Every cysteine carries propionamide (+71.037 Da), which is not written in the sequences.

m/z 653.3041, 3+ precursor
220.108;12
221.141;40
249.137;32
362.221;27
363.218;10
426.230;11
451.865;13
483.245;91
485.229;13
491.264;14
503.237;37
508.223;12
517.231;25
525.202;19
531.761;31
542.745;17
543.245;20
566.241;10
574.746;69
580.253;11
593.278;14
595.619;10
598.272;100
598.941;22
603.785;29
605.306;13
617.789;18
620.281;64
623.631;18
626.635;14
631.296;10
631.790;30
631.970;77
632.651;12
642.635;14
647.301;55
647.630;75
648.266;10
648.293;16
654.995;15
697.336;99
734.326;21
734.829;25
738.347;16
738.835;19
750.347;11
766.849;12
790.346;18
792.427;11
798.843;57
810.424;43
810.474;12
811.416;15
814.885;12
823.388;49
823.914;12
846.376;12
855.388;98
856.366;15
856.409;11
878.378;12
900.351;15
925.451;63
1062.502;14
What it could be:
* (+27.99)-VHLENMGSHDIVDGNHR (outside chance, 25%)
* VHLENMGS(+27.99)HDIVDGNHR (outside chance, 20%)
Neutral mass: 1956.890 Da
Peak identities under the best match:
y5: 598.272
y6: 697.336
y4: 483.245
precursor-NH3+++: 647.630
b10++: 574.746
y8: 925.451
precursor-H2O+++: 647.301
y7: 810.424
y9++: 531.761
y11++: 603.785
b9++: 517.231
b6-H2O: 734.326
b13++: 738.347
y9: 1062.502
b8-H2O: 878.378
b9-H2O++: 508.223
b14++: 766.849
y5-H2O: 580.253
b11++: 631.296
b10-NH3++: 566.241

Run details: Sample origin: Homo sapiens. Sample details: material: cerebral cortex; clinical group: chronic traumatic encephalopathy; extract: sarkosyl-insoluble fraction. Proteins were proteolysed with trypsin. Run on timsTOF Pro.